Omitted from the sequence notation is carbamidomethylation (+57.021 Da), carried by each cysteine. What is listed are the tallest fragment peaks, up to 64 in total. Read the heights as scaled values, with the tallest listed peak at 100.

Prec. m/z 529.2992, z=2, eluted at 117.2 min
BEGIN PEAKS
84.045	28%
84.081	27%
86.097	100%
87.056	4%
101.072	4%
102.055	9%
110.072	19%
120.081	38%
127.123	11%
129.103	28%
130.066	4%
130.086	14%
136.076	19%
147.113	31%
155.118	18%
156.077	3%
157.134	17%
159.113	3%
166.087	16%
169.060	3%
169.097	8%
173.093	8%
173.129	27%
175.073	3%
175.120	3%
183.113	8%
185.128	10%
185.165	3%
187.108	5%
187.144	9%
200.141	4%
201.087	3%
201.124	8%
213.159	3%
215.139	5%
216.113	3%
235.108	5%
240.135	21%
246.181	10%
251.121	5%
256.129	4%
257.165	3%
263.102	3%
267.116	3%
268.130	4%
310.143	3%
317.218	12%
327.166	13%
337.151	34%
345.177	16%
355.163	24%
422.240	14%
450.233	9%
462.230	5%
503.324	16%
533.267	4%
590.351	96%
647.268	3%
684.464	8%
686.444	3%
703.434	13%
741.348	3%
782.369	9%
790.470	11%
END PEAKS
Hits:
* (-17.03)-QGVSISSVAVK (confident)
Molecular formula: C46H80N12O16; Calculated monoisotopic mass: 1056.5815 Da; Mass error: +2.2 ppm; Explained intensity: 67%; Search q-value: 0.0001; Source protein: Glutamyl-tRNA reductase (hemA, P56125); Position in protein: 173-183; Measured neutral mass: 1056.584 Da
Annotation:
BEGIN PEAKS
84.045	28% a1
84.081	27% imm(K-NH3)
86.097	100% imm(L/I)
87.056	4% ?
101.072	4% imm(Q)
102.055	9% ?
110.072	19% ?
120.081	38% ?
127.123	11% ?
129.103	28% y1-H2O
130.066	4% ?
130.086	14% y1-NH3
136.076	19% ?
147.113	31% y1
155.118	18% ?
156.077	3% ?
157.134	17% ?
159.113	3% internal VS-CO
166.087	16% ?
169.060	3% b2
169.097	8% internal VS-H2O
173.093	8% ?
173.129	27% internal SI-CO
175.073	3% internal SS
175.120	3% ?
183.113	8% internal SI-H2O
185.128	10% ?
185.165	3% ?
187.108	5% internal VS
187.144	9% ?
200.141	4% ?
201.087	3% ?
201.124	8% internal SI
213.159	3% ?
215.139	5% ?
216.113	3% ?
235.108	5% ?
240.135	21% a3
246.181	10% y2
251.121	5% ?
256.129	4% ?
257.165	3% ?
263.102	3% ?
267.116	3% ?
268.130	4% b3
310.143	3% ?
317.218	12% y3
327.166	13% a4
337.151	34% b4-H2O
345.177	16% internal SSVA
355.163	24% b4
422.240	14% ?
450.233	9% b5-H2O
462.230	5% ?
503.324	16% y5
533.267	4% ?
590.351	96% y6
647.268	3% ?
684.464	8% ?
686.444	3% ?
703.434	13% y7
741.348	3% ?
782.369	9% ?
790.470	11% y8
END PEAKS

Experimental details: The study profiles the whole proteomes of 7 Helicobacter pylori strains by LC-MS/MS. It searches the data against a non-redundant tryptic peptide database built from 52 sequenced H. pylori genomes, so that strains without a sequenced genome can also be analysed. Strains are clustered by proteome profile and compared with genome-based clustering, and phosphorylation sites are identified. The sample: organism: Helicobacter pylori. Digestion protease: trypsin.